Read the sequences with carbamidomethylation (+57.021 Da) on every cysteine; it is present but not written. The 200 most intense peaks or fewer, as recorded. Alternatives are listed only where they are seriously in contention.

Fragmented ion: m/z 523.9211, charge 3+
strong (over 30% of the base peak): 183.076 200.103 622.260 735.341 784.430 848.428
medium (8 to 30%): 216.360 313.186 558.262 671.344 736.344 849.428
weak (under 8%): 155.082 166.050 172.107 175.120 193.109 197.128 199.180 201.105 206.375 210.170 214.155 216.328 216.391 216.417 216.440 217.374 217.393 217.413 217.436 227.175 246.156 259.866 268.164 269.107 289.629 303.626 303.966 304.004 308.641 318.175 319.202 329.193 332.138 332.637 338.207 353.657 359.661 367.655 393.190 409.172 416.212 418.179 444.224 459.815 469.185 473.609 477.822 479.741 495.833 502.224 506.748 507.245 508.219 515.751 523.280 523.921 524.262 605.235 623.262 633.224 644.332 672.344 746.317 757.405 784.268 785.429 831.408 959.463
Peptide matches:
1) HMEAHGATPAFTTAK [high, 90%]
Formula: C68H104N20O21S
Cleavages seen: 7 of 14
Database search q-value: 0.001
From protein: Hydroxysteroid dehydrogenase-like protein 2 (hsdl2, Q6P5L8)
Species: Danio rerio
Neutral mass: 1568.741 Da
Order taken from the database: H1-M2, E3-A4, P9-A10, F11-K15
Marked peaks: 332.138 is b(6)^2+; 367.655 is b(7)^2+; 303.626 is b(5)^2+; 523.921 is prec^3+; 409.172 is b(8)-H2O^2+; 332.637 is b(6)^2+ iso1; 418.179 is b(8)^2+; 469.185 is b(4); 502.224 is b(10)^2+; 269.107 is b(2)

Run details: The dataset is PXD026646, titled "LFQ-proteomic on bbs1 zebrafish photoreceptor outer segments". Derived from Danio rerio. Sample conditions: material: photoreceptor outer segments (retina); genotype: wild type sibling; time: adult, 5 months; extract: sucrose gradient enriched outer segments. The proteins underwent trypsin digestion. Spectra were acquired by HCD fragmentation; the instrument was Q Exactive HF.